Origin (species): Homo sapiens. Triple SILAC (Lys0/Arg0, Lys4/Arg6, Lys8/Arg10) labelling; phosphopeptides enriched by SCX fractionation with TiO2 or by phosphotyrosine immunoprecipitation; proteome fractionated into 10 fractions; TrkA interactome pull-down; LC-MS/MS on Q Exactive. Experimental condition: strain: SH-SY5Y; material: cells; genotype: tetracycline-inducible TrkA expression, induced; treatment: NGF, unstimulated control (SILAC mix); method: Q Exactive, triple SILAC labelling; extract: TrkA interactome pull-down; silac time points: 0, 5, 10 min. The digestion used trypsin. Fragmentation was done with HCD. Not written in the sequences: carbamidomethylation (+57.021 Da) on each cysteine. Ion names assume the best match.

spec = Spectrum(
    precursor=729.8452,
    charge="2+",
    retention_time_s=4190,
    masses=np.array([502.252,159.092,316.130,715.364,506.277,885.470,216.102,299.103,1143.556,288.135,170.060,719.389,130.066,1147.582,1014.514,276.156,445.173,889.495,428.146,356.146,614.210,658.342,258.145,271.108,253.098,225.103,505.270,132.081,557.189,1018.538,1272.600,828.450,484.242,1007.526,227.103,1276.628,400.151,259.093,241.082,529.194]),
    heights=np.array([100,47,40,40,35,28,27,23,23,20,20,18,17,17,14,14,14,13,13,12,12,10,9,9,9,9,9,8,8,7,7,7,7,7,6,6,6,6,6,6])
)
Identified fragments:
ion	m/z
imm(W)	159.092
internal PE	227.103
internal EE-18	241.082
y(2)-18	258.145
internal EE	259.093
y(2)	276.156
a(2)	288.135
b(2)	316.130
internal PEQ[Deamidated]	356.146
b(3)	445.173
y(4)-18	484.242
y(4)	502.252
y(6)	658.342
y(7)	715.364
y(8)	828.450
y(9)	885.470
y(10)	1014.514
y(11)	1143.556
y(12)	1272.600
Putative peptide: WEEEGLGGVPEQ[Deamidated]K
Reliability: very high, 99%
PTMs: deamidation on Q12; Formula: C64H95N15O24; Calculated mass: 1457.6674 Da; Explained intensity: 60%; Backbone bonds with an ion: 9 of 12; Source protein: High affinity nerve growth factor receptor (NTRK1, P04629); Location: 162-174; Species: Homo sapiens; Neutral mass: 1457.676 Da; Stretches of unproven order: G8-V9, P10-E11, Q12-K13